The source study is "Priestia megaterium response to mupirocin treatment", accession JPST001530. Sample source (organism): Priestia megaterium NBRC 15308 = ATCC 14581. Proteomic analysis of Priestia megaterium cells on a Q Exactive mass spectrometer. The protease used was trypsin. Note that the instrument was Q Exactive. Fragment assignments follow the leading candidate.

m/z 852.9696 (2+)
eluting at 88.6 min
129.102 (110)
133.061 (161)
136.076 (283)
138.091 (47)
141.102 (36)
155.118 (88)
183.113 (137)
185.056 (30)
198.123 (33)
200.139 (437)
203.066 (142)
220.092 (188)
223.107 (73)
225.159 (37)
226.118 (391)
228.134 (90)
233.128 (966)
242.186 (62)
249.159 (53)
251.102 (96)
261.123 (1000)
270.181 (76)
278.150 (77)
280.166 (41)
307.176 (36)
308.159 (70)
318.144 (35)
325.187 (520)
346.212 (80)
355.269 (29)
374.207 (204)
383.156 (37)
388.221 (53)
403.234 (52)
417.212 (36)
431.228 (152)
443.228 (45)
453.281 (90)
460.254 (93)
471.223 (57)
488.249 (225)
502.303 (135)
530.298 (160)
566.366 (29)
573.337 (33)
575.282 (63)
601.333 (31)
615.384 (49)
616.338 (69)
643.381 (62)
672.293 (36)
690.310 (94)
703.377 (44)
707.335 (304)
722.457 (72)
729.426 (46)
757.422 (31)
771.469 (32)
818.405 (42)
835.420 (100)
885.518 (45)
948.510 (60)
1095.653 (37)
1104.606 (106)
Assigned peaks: {"y1": 133.061, "y2": 220.092, "y3": 383.156, "y6": 707.335, "y8": 948.510, "y10": 1104.606, "b2": 228.134, "b3": 325.187, "b4": 488.249, "b5": 601.333, "b7": 757.422, "b10": 1095.653, "y2-NH3": 203.066, "y6-NH3": 690.310, "y7-NH3": 818.405, "b3-H2O": 307.176, "b3-NH3": 308.159, "b4-NH3": 471.223, "a2": 200.139, "a4": 460.254, "a5": 573.337, "a7": 729.426, "int IGV": 270.181, "int LPY": 374.207, "int PYIG": 431.228, "int KPQV": 453.281, "int PYIGV": 530.298, "int PQVYS": 575.282, "int PYIGVL": 643.381, "Y immonium": 136.076}
Suggested sequence: NLPYIGVLKPQVYSN [99%]
Theoretical neutral mass: 1703.9247 Da
Matched intensity: 48%
Backbone bonds with an ion: 10 of 14
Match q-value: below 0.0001
Precursor neutral mass: 1703.925 Da
Order not shown by the fragments: N1-L2, G6-V7, L8-K9, Q11-V12